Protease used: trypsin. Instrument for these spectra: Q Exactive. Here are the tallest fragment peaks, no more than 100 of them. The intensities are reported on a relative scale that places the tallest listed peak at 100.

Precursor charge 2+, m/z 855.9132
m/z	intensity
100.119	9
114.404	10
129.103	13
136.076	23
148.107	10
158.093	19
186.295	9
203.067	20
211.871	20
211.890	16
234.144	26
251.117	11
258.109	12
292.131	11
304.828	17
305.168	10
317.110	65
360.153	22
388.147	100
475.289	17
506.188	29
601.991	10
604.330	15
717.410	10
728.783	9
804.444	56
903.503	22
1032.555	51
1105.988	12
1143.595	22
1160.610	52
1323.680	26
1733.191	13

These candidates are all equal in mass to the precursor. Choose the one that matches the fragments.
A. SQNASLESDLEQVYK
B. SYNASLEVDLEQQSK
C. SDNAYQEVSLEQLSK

Option C, SDNAYQEVSLEQLSK. How many b and y ions does each candidate match? 0 for A, 1 for B and 12 for C.

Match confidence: firm, 99%
Annotation:
ion	m/z
y1-H2O	129.103
imm Y	136.076
b2	203.067
y2	234.144
internal QE	258.109
internal YQ	292.131
b3	317.110
a4	360.153
b4	388.147
y4	475.289
y5	604.330
y6	717.410
y7	804.444
y8	903.503
y9	1032.555
y10-NH3	1143.595
y10	1160.610
y11	1323.680